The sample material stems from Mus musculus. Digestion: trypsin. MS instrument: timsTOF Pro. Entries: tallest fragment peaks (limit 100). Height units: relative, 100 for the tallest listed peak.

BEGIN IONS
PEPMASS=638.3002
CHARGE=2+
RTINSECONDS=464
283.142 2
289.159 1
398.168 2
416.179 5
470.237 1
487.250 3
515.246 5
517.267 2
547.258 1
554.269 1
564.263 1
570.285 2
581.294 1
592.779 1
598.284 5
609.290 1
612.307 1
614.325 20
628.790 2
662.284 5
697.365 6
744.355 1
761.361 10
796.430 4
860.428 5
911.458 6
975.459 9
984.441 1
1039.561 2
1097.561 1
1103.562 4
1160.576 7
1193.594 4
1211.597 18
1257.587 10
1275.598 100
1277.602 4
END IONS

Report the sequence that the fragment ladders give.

Taking the precursor at m/z 638.3002 with its charge of 2+, we get a neutral mass of 1274.586 Da.

The y series goes from the C-terminus, and its starting value is water plus a proton (19.018):
y2 289.159: +270.141 = a gap that could be N + R
y4 517.267: +228.108 = a gap that could be D + L/I, or E + V, or M + P
y5 614.325: +97.058 = P
y6 761.361: +147.036 = M(+15.99)
y7 860.428: +99.067 = V
y8 975.459: +115.031 = D
y9 1103.562: +128.103 = K
y10 1160.576: +57.014 = G
Subtracting the last y ion from MH+: 115.02 = D

The b-ion series, read from the N-terminus, with a start of 1.007 (one proton):
b? 416.179: +415.172 = a gap that this step does not resolve
b? 515.246: +99.067 = V
b? 662.284: +147.038 = M(+15.99)

From these steps alone: DGKDVM(ox)P{228.108}{270.141}.

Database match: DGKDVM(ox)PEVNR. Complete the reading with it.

Gap 228.108 -> EV (228.111)
Gap 270.141 -> NR (270.144)
Total: 1274.593 Da calculated, 1274.586 Da from the precursor.

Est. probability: 99%
Peak annotations:
b3-H2O 283.142
y2 289.159
b4-H2O 398.168
b4 416.179
a5 487.250
b5 515.246
y4 517.267
b6-CH4SO 598.284
y5 614.325
b6 662.284
y6-CH4SO 697.365
y6 761.361
y7-CH4SO 796.430
y7 860.428
y8-CH4SO 911.458
y8 975.459
y9 1103.562
y10 1160.576
prec 1275.598